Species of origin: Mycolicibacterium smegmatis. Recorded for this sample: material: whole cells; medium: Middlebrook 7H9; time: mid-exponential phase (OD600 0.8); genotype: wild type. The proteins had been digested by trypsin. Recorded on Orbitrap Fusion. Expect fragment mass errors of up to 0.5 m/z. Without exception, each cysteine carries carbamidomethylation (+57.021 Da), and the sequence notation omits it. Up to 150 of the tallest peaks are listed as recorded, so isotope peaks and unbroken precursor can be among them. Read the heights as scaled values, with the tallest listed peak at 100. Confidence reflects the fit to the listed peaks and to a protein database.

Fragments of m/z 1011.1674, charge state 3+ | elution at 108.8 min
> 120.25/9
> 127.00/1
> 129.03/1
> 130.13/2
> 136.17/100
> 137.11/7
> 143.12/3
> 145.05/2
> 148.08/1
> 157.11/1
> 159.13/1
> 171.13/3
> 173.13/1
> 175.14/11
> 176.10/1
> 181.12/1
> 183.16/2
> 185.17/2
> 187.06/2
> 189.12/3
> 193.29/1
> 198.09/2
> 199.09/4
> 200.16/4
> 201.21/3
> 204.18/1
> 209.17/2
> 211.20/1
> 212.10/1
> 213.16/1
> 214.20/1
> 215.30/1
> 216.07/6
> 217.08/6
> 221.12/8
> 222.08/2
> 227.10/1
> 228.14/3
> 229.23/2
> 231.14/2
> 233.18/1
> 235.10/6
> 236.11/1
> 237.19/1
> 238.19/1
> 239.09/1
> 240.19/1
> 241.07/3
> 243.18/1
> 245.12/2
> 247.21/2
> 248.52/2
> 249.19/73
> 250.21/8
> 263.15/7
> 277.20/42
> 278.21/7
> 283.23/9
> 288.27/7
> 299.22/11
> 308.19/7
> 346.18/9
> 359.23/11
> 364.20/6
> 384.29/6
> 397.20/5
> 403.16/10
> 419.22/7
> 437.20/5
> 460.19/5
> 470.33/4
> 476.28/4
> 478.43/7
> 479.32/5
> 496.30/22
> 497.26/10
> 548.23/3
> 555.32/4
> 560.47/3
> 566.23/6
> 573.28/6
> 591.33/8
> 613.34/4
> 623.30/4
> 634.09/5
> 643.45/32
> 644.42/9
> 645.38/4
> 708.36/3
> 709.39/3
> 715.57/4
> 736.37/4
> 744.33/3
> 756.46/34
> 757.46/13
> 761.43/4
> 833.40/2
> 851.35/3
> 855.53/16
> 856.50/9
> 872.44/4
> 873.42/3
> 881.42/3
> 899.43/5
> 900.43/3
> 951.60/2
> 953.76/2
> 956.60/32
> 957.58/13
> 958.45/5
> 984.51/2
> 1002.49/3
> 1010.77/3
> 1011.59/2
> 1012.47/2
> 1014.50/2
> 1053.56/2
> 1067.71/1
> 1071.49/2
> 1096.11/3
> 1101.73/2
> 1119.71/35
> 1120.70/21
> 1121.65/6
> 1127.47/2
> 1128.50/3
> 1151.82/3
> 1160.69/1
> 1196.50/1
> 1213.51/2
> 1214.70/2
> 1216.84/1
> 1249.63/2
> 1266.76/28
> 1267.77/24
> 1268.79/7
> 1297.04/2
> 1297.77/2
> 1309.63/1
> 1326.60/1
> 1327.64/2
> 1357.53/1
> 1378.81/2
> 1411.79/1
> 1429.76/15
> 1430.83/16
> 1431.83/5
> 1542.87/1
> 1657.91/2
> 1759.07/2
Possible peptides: {"IYYGSEEGIDFTNIYFYTVLFHALR": "99%"}
Molecular formula: C146H203N31O40
Calculated monoisotopic mass: 3030.4804 Da
Bonds covered: 15 of 24
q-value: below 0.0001
Protein: Ribonucleoside-diphosphate reductase subunit alpha 1 (nrdE1, P0CG99)
Location: 491-515
Neutral mass: 3030.480 Da
Order taken from the database: I1-Y2, Y3-G8, I9-D10, F11-N13
Ions assigned: 175.14 -> y1 +R, 288.27 -> y2 +L, 359.23 -> y3 +A, 496.30 -> y4 +H, 643.45 -> y5 +F, 756.46 -> y6 +L, 855.53 -> y7 +V, 956.60 -> y8 +T, 1119.71 -> y9 +Y, 560.47 -> y9^2, 1266.76 -> y10 +F, 1429.76 -> y11 +Y, 1542.87 -> y12 +I, 277.20 -> b2 +IY, 899.43 -> b8, 1127.47 -> b10 +ID, 881.42 -> b8-18, 736.37 -> b13-18^2, 249.19 -> a2, 984.51 -> a9, 120.25 -> imm. F, 136.17 -> imm. Y, 644.42 -> y5 isotope, 757.46 -> y6 isotope, 856.50 -> y7 isotope, 900.43 -> b8 isotope, 957.58 -> y8 isotope, 1120.70 -> y9 isotope, 1267.77 -> y10 isotope, 1430.83 -> y11 isotope